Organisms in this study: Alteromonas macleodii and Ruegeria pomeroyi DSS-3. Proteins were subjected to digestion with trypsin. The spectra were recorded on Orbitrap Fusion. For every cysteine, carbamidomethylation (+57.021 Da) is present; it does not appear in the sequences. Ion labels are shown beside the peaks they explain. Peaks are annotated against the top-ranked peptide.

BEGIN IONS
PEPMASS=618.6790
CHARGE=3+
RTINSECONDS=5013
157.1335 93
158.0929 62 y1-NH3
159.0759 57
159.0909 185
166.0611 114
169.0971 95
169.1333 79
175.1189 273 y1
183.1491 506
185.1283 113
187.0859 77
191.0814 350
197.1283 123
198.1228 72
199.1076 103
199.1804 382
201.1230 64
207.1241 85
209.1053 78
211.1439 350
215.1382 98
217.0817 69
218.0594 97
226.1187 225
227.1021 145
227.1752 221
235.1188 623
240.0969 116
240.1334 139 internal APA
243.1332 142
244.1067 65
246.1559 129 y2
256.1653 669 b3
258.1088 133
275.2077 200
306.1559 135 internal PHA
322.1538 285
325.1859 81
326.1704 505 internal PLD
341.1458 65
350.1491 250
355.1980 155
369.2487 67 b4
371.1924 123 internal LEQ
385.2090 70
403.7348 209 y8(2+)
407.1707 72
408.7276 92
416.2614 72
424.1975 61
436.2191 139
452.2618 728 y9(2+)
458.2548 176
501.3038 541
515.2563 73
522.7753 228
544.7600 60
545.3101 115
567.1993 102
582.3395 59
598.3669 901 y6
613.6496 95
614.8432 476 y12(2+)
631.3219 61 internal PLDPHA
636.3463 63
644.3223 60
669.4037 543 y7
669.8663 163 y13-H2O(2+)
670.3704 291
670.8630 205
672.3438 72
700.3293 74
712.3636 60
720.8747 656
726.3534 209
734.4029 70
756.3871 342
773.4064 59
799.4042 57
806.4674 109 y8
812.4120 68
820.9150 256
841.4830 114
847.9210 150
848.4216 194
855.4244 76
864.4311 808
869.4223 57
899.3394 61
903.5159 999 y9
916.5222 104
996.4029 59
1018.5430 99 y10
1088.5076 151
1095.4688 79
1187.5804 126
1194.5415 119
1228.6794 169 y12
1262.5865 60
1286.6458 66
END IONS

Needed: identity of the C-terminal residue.
Arginine, i.e. R.

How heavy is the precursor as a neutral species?
Take the m/z, subtract 1.00728, multiply what remains by 3, and you get 1853.015 Da.

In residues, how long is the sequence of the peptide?
The peptide is 18 residues long.

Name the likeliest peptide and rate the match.
#1 AALLEQPLDPHAPAAIAR (99%)
Looks chimeric with: YWGCPIPVVHCDACGVVPEKK, 4+, precursor 618.55. Ions: 275.21 is y2, 350.15 is b2, 407.17 is b3, 501.30 is y4, 567.20 is b4, 1262.59 is y11